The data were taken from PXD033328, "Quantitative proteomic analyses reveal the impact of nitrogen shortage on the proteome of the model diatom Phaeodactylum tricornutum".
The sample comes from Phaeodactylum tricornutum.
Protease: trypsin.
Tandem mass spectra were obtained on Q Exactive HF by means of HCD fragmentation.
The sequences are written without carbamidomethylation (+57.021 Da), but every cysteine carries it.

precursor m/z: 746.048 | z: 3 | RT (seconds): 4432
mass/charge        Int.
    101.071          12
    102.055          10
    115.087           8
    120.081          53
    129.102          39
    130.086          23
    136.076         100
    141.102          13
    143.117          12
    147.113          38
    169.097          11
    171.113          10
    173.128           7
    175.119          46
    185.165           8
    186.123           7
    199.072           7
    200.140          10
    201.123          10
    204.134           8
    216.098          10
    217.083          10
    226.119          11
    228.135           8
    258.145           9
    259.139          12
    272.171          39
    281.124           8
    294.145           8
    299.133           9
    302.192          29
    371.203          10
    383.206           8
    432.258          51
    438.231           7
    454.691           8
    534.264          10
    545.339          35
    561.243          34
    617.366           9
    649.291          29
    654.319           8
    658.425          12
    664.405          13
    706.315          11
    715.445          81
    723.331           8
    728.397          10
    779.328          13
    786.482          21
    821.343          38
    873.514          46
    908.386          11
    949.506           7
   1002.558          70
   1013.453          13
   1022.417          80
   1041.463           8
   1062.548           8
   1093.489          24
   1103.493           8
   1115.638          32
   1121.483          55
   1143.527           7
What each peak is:
mz,ion
175.119,y1
432.258,y4
545.339,y5
658.425,y6
715.445,y7
786.482,y8
873.514,y9
1002.558,y10
1115.638,y11
371.203,b3
534.264,b4
649.291,b5
706.315,b6
821.343,b7
454.691,b8++
1022.417,b9
1121.483,b10
561.243,b10++
259.139,y2-NH3
120.081,b2-NH3++
1093.489,a10
143.117,internal GI-CO
171.113,internal GI
173.128,internal VT-CO
199.072,internal ES-H2O
201.123,internal VT
216.098,internal SAG
217.083,internal ES
258.145,internal GVT
102.055,imm. E
136.076,imm. Y
Rank 1: RVDYDGN(deam)SNVIESAGILGVTR
Reliability: near certain, 99%
Calculated mass: 2235.1131 Da | Bonds covered: 16 of 20 | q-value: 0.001 | From protein: NAD(P)-binding domain-containing protein (PHATRDRAFT_26382, B7FVE3) | Species: Phaeodactylum tricornutum | Precursor neutral mass: 2235.122 Da